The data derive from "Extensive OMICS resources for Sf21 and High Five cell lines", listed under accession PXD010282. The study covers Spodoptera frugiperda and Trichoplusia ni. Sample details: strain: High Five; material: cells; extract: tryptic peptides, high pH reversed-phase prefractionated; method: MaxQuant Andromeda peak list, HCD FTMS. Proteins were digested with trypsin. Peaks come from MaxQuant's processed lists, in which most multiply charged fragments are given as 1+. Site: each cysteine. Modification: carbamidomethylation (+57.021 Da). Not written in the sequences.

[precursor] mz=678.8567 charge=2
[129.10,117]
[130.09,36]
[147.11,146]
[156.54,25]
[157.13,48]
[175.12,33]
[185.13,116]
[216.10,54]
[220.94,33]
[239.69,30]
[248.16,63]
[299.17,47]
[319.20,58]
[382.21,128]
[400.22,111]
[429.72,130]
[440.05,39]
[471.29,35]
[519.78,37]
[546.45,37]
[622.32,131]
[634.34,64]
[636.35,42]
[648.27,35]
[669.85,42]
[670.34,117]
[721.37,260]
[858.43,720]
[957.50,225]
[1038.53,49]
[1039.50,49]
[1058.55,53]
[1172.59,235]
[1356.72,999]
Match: LANTVHSTVDATK 0.99
Elemental formula: C57H97N17O21 | Calculated monoisotopic mass: 1355.7045 Da
Fragment annotation:
129.10	y_1-H2O
130.09	y_1-NH3
147.11	y_1
157.13	a_2
185.13	b_2
216.10	NT internal
248.16	y_2
299.17	b_3
319.20	y_3
382.21	b_4-H2O
400.22	b_4
429.72	y_8^2
622.32	y_12^2
634.34	y_6
636.35	b_6
669.85	precursor-H2O^2
670.34	precursor-NH3^2
721.37	y_7
858.43	y_8
957.50	y_9
1038.53	b_10
1058.55	y_10
1172.59	y_11
1356.72	precursor